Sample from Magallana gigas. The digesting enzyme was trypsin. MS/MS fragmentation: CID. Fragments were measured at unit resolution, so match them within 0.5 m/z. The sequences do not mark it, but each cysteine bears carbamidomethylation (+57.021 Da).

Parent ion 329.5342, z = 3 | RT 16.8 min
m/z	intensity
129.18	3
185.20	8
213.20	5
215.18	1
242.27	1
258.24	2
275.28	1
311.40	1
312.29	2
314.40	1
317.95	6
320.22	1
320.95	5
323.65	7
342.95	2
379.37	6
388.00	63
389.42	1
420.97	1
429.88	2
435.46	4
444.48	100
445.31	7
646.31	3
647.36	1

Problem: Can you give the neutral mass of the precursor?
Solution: It comes to 985.581 Da, via (m/z − 1.00728) × 3.

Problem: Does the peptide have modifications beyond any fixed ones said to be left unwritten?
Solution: No modification to report.

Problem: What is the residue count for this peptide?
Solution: Length: 8 residues.

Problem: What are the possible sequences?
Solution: VLKEEIQK - 99%

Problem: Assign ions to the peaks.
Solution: y7²⁺ (444.48) | y6²⁺ (388.00) | a2 (185.20) | b2 (213.20) | y7-H2O²⁺ (435.46) | y5 (646.31) | y5 isotope (647.36)

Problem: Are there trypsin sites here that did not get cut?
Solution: No cut occurred after K3, so the count is 1.

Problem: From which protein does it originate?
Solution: Myosin heavy chain, non-muscle (CGI_10006875, K1PEW5), residues 70 to 77.